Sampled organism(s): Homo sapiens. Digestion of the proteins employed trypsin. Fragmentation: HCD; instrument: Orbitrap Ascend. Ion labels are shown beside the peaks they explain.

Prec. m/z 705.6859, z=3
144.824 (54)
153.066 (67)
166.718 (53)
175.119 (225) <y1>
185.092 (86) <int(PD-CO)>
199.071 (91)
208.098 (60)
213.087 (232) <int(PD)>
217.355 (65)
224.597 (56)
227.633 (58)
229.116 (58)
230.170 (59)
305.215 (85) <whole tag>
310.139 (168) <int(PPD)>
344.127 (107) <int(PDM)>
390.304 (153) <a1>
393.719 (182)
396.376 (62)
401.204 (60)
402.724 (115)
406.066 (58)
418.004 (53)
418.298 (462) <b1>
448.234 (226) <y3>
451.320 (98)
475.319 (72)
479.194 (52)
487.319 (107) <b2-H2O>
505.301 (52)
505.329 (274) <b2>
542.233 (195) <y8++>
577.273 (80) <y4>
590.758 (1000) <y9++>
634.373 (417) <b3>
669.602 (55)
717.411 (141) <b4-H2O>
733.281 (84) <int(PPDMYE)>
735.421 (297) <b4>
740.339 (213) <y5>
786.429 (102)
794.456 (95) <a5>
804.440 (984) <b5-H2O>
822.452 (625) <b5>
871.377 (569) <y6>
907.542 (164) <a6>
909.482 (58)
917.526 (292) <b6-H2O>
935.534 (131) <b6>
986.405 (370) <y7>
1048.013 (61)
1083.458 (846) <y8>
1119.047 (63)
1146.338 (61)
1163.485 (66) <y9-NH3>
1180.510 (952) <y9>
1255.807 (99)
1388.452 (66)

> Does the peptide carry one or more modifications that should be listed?
Yes, the following: a TMTpro tag on the N-terminus and carbamidomethylation on C13.

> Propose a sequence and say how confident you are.
(tmtpro)-ISETSLPPDMYEC(cam)LR - 99%